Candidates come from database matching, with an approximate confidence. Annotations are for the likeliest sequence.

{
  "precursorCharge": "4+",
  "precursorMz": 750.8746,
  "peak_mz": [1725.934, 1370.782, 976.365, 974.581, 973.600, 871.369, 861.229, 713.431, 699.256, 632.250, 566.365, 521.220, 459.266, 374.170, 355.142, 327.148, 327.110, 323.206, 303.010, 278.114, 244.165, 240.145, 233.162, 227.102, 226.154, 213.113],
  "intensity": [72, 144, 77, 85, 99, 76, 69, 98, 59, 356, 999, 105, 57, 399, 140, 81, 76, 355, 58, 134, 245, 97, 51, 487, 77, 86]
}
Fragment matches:
ion	m/z
y2	244.17
y5	566.37
y6	713.43
y13	1370.78
b2	278.11
b5	632.25
b8	976.37
y2-H2O	226.15
int. PE	227.10
int. PPK	323.21
int. PPC[+57.0215]	355.14
int. PEF	374.17
int. PPC[+57.0215]PSC[+57.0215]	699.26
Top hit: [+57.0215]-YGPPC[+57.0215]PSC[+57.0215]PAPEFLGGPSVFLFPPKPK
Assignment confidence: 40%
Observed mass: 2999.469 Da

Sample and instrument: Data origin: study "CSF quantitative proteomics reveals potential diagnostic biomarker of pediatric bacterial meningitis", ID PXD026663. Biological source: Homo sapiens. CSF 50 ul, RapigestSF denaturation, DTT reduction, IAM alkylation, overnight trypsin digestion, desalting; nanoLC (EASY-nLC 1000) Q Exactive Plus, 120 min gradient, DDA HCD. Sample details: material: cerebrospinal fluid. Cleavage enzyme: trypsin. Processing: isotope clusters collapsed and converted to charge 1; other peaks left as measured.